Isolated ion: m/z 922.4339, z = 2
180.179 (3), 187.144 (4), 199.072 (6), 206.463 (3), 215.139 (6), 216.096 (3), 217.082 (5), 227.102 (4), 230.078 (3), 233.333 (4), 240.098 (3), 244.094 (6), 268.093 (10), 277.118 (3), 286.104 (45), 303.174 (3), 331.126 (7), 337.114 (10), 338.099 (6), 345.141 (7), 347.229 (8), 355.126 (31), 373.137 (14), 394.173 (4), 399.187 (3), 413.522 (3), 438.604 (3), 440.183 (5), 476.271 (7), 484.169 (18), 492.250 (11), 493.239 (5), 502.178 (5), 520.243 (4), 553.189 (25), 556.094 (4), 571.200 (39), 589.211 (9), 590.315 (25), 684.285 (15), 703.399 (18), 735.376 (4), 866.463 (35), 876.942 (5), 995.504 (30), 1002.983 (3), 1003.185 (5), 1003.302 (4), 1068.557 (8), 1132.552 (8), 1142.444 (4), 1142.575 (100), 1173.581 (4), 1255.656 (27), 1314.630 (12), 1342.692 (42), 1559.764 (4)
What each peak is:
347.229: y3
476.271: y4
590.315: y5
703.399: y6
866.463: y7
995.504: y8
1142.575: y9
1255.656: y10
1342.692: y11
286.104: b2
373.137: b3
502.178: b4
589.211: b5
268.093: b2-H2O
355.126: b3-H2O
484.169: b4-H2O
571.200: b5-H2O
684.285: b6-H2O
345.141: a3
199.072: int. SE-H2O
216.096: int. QS
217.082: int. SE
244.094: int. NE
277.118: int. FE
331.126: int. NES
440.183: int. FEY
520.243: int. EYLN
Possible peptides:
1) [+27.9949]-EQSESIFEYLNESIK (probable, 90%)
Mods: formylation on the N-terminus
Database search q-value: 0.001
Measured neutral mass: 1842.853 Da
Order not shown by the fragments: E1-Q2, S13-K15

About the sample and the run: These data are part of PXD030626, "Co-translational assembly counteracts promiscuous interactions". Organism of origin: Saccharomyces cerevisiae. The sample: material: affinity pull-down eluate. The sample was digested using trypsin. The instrument used was Orbitrap Fusion Lumos. Fragment peaks have been charge-reduced to 1+ wherever their charge could be determined.